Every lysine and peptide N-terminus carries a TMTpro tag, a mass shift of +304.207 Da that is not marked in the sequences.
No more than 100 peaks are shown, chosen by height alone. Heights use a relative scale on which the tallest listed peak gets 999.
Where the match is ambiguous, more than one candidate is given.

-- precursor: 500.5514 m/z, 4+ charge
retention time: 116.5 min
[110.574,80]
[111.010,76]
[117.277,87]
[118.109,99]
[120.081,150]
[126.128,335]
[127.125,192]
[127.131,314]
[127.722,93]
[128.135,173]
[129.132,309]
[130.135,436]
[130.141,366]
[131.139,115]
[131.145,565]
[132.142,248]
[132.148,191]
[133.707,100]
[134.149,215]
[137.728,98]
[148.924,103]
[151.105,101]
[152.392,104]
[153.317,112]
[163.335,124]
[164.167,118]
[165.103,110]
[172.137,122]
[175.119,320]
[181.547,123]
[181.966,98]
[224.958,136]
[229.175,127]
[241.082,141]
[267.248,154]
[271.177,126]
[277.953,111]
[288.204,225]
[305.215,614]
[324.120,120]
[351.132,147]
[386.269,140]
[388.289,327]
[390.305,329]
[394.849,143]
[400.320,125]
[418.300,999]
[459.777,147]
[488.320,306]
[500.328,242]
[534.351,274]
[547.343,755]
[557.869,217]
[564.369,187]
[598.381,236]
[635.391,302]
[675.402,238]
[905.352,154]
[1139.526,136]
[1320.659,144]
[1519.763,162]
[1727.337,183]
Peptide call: IEQEQKFTVIR
Estimated confidence: 0.99
Modified residues: only the fixed ones | Explained intensity: 63% | Bond coverage: 9 of 10 | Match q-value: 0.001 | Observed mass: 1998.176 Da | Stretches of unproven order: T8-V9
Fragment annotation: 120.081 F immonium, 126.128 reporter, 127.125 reporter, 127.131 reporter, 128.135 reporter, 129.132 reporter, 130.135 reporter, 130.141 reporter, 131.139 reporter, 131.145 reporter, 132.142 reporter, 132.148 reporter, 134.149 reporter, 175.119 y1, 271.177 y2-17, 288.204 y2, 305.215 intact tag, 390.305 a1, 418.300 b1, 488.320 y4, 534.351 y6^2, 547.343 b2, 598.381 y7^2, 635.391 y5, 675.402 b3

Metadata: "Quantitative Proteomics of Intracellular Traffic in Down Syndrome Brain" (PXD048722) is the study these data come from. The sample was taken from Mus musculus. The protease used was trypsin. Mass spectrometer used: Orbitrap Fusion.